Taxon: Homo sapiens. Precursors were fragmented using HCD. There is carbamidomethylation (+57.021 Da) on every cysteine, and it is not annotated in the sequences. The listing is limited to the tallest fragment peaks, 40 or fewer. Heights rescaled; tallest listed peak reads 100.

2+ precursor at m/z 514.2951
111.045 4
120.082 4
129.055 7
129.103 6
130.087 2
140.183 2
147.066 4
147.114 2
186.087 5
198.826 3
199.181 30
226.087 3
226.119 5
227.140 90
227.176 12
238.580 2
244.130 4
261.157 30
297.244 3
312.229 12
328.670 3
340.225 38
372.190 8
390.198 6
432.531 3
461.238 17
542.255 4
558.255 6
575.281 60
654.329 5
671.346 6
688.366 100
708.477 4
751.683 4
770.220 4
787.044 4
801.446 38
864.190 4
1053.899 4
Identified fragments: 147.114: y1; 261.157: y2; 390.198: y3; 461.238: y4; 575.281: y5; 688.366: y6; 801.446: y7; 227.140: b2; 340.225: b3; 129.103: y1-H2O; 130.087: y1-NH3; 244.130: y2-NH3; 372.190: y3-H2O; 558.255: y5-NH3; 312.229: a3; 186.087: internal-NA; 199.181: internal-LL-CO; 227.176: internal-LL
Interpretation: (ac)-ALLLNAENK, firm, 99%
Mods: acetylation on the N-terminus
Elemental formula: C45H78N12O15
Monoisotopic mass: 1026.5710 Da
Mass error: +4.6 ppm
Intensity explained: 85%
Bonds covered: 7 of 8
From protein: Protein FAM217B (FAM217B, Q9NTX9)
Protein positions: 159-167
Residues whose order the peaks leave open: A1-L2